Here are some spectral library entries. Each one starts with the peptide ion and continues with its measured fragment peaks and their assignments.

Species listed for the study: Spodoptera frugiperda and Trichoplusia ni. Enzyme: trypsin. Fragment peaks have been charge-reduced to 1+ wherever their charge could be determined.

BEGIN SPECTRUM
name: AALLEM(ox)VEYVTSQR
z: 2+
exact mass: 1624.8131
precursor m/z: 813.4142
#m/z;RA [%];assignment
110.072;30;
115.087;10;a2
120.081;32;
129.102;39;
130.087;11;
136.076;34;immonium Y
143.081;26;b2
143.118;23;
147.113;23;
157.134;8;
158.092;7;y1-NH3
159.113;8;
169.134;9;
171.113;11;
173.129;9;
175.119;45;y1
181.096;9;
183.055;7;
183.149;8;
185.129;8;
185.165;8;
187.108;6;
187.144;8;
197.129;13;
198.088;8;
199.108;8;
199.181;24;
200.102;10;
201.087;11;
201.123;11;
202.082;17;
211.144;35;
213.086;8;
215.139;16;
217.082;8;
219.116;9;
225.123;9;
226.155;12;
227.176;15;
228.135;7;
229.118;7;
234.145;6;
242.150;9;
243.134;19;
244.129;7;
254.150;17;
256.165;100;b3
272.124;11;
277.085;12;
284.172;10;
294.182;8;
295.094;8;
312.155;9;
314.171;8;
315.165;9;
323.171;8;
341.182;7;
355.164;7;
369.249;9;b4
373.183;6;y3-NH3
376.152;9;internal EM(ox)V
385.211;7;
390.169;9;internal LEM(ox)
390.211;21;y3
419.241;14;
452.213;6;
474.231;6;y4-NH3
491.258;49;y4
513.279;7;
584.315;7;
590.326;26;y5
629.312;14;
698.360;10;
753.389;61;y6
757.367;16;
759.360;6;
819.438;7;
826.389;15;
844.401;8;
864.415;12;y7-H2O
882.430;93;y7
940.487;8;
981.500;60;y8
991.448;7;
1011.530;8;
1012.515;6;
1062.532;9;
1063.512;7;
1064.536;61;y9-CH4SO
1082.566;9;
1083.542;8;
1107.536;8;
1128.533;21;y9
1175.590;27;
1193.581;84;y10-CH4SO
1211.603;15;
1257.584;29;y10
1306.665;27;y11-CH4SO
1324.689;10;
1370.670;10;y11
END SPECTRUM
Estimated confidence: 0.99